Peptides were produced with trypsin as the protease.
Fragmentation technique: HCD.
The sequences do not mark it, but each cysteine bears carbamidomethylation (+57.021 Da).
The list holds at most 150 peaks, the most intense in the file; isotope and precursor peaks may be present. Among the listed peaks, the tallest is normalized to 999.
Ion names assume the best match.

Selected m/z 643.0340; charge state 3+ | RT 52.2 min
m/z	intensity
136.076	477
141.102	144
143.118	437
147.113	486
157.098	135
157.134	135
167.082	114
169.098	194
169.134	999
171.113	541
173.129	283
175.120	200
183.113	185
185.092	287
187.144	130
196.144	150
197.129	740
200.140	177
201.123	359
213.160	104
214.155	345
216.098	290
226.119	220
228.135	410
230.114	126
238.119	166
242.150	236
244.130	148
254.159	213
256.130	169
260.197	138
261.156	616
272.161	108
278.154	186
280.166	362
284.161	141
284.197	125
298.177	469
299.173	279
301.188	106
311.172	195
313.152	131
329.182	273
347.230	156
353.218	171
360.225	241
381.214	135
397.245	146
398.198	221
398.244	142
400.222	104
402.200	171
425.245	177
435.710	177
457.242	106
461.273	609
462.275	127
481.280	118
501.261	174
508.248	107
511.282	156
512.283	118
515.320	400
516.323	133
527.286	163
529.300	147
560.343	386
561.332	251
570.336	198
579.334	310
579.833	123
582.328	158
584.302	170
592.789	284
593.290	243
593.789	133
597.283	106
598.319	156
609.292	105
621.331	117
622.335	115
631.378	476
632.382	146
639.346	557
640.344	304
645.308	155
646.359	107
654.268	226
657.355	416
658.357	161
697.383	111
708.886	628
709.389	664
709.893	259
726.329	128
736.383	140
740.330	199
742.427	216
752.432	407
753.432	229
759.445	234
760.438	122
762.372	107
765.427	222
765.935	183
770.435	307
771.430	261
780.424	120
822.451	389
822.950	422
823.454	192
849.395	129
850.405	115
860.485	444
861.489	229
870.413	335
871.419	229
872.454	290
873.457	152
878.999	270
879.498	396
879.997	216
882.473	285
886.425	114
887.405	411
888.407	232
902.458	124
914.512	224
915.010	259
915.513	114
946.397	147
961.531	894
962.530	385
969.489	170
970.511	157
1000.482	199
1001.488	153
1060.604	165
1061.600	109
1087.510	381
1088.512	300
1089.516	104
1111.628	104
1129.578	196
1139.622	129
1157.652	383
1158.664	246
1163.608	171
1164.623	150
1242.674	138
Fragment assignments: y1 at 147.113, a2 at 214.155, int SAG at 216.098, b2 at 242.150, y2-NH3 at 244.130, y2 at 261.156, y5-NH3++ at 272.161, int PVT-H2O at 280.166, int PVT at 298.177, int QAV at 299.173, a3 at 301.188, b3-H2O at 311.172, b3 at 329.182, y3 at 360.225, int TQAV at 400.222, int TTQA at 402.200, b4-NH3 at 425.245, y4 at 461.273, y4 13C at 462.275, b5-H2O at 511.282, int PVTTQ at 527.286, b5 at 529.300, y5 at 560.343, y11++ at 579.334, y11++ 13C at 579.833, b6-H2O at 582.328, int PVTTQA at 598.319, y6 at 631.378, y6 13C at 632.382, b7-H2O at 639.346, b7-H2O 13C at 640.344, b7 at 657.355, b7 13C at 658.357, b8-H2O at 752.432, b8-H2O 13C at 753.432, y7 at 759.445, b8 at 770.435, y8 at 860.485, y8 13C at 861.489, y9 at 961.531, y9 13C at 962.530, y10 at 1060.604, y10 13C at 1061.600, y11 at 1157.652, y11 13C at 1158.664
Proposed sequence: QISLSAGLPVTTQAVTVNK
Confidence: almost certain, 99%
Molecular formula: C84H147N23O28 | Precursor error: +0.8 ppm | Explained intensity: 36% | Cleavages seen: 15 of 18 | Order taken from the database: Q1-I2, L4-S5, A6-G7